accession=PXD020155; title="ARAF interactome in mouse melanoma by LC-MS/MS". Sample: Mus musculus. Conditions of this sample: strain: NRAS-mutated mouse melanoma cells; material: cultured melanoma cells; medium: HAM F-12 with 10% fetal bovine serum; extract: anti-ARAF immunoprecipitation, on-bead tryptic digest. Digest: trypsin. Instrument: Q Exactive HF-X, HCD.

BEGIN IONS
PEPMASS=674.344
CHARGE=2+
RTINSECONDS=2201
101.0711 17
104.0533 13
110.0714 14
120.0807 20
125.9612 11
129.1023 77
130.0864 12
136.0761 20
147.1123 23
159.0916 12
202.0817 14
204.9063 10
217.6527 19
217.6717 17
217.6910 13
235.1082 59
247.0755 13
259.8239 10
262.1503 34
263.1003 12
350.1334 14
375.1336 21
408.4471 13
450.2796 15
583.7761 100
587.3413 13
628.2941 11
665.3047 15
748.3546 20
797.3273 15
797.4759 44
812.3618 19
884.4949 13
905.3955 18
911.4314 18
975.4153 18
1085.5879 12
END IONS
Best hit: DFSNSPLHRFK 0.99
Modifications: none; Calculated monoisotopic mass: 1346.6731 Da; Bonds covered: 7 of 10; Source protein: Polypyrimidine tract-binding protein 3 (Ptbp3, Q8BHD7); Location: 421-431; Species: Mus musculus; Measured neutral mass: 1346.673 Da
Fragment matches: immonium H at 110.0714 | immonium F at 120.0807 | y1-H2O at 129.1023 | y1-NH3 at 130.0864 | y1 at 147.1123 | a2 at 235.1082 | b2 at 263.1003 | b3 at 350.1334 | y3 at 450.2796 | y4 at 587.3413 | y6 at 797.4759 | y7 at 884.4949 | y9 at 1085.5879